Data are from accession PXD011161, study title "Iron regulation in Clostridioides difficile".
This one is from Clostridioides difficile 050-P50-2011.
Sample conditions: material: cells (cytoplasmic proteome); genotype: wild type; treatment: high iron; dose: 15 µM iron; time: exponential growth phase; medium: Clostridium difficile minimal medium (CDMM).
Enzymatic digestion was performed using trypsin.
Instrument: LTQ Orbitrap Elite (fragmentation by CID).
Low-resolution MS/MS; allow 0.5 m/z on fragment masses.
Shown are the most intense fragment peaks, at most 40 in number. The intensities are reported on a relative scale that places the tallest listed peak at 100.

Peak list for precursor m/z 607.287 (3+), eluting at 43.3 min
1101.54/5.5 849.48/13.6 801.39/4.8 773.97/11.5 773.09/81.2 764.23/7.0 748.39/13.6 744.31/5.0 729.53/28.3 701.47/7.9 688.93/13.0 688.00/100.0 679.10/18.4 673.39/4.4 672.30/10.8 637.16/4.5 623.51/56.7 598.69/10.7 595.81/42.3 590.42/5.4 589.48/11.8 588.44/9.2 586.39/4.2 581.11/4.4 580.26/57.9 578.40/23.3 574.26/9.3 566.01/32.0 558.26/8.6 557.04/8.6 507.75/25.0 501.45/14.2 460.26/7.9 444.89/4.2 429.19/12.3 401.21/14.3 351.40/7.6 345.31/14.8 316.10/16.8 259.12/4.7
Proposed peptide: QM[Oxidation]GLEDENGEIKDLGR (confidence 0.99)
Modified residues: oxidation on M2 | Formula: C73H122N22O30S | Monoisotopic mass: 1818.8418 Da | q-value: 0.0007 | Organism: Clostridioides difficile | Measured neutral mass: 1818.839 Da | Order not fixed by the main ion series: Q1-M2, N8-E10, L14-R16
Identified fragments:
1101.54/5.5(b10-H2O) 849.48/13.6(none) 801.39/4.8(b7-H2O) 773.97/11.5(none) 773.09/81.2(y14^2+) 764.23/7.0(none) 748.39/13.6(none) 744.31/5.0(y13^2+) 729.53/28.3(b13-H2O^2+) 701.47/7.9(y6) 688.93/13.0(none) 688.00/100.0(y12^2+) 679.10/18.4(y12-H2O^2+) 673.39/4.4(none) 672.30/10.8(none) 637.16/4.5(none) 623.51/56.7(y11^2+) 598.69/10.7(none) 595.81/42.3(none) 590.42/5.4(none) 589.48/11.8(none) 588.44/9.2(y5) 586.39/4.2(none) 581.11/4.4(none) 580.26/57.9(none) 578.40/23.3(none) 574.26/9.3(none) 566.01/32.0(y10^2+) 558.26/8.6(none) 557.04/8.6(y10-H2O^2+ or b5-H2O) 507.75/25.0(none) 501.45/14.2(y9^2+) 460.26/7.9(y4) 444.89/4.2(none) 429.19/12.3(b4-NH3) 401.21/14.3(none) 351.40/7.6(y6^2+) 345.31/14.8(y3) 316.10/16.8(b3-NH3) 259.12/4.7(b2-NH3)